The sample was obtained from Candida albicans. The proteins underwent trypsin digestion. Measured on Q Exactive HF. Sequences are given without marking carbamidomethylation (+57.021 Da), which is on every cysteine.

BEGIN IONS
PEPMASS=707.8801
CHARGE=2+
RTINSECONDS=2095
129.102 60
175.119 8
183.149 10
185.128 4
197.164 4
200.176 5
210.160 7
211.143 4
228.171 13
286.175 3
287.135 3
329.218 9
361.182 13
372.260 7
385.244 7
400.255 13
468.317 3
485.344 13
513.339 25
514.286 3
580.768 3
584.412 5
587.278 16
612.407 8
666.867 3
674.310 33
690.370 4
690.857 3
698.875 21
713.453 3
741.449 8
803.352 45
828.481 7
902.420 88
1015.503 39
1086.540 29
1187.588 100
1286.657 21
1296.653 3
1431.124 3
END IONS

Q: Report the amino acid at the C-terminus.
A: Arginine, written R.

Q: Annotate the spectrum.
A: {"1187.588": "y11", "902.420": "y8", "803.352": "y7", "1015.503": "y9", "674.310": "y6", "1086.540": "y10", "513.339": "b5", "1286.657": "y12", "698.875": "p-H2O++", "587.278": "y5", "485.344": "a5", "361.182": "y3", "400.255": "b4", "228.171": "b2", "329.218": "b3", "612.407": "b6", "741.449": "b7", "175.119": "y1", "385.244": "internal-VTAI", "372.260": "a4", "210.160": "b2-H2O", "828.481": "b8", "584.412": "a6", "200.176": "a2", "185.128": "internal-AI", "211.143": "b2-NH3", "713.453": "a7", "286.175": "internal-TAI", "287.135": "y2-NH3"}

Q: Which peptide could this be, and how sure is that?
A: KVTAIVESPEGER 0.99

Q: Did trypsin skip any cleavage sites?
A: 1, after K1.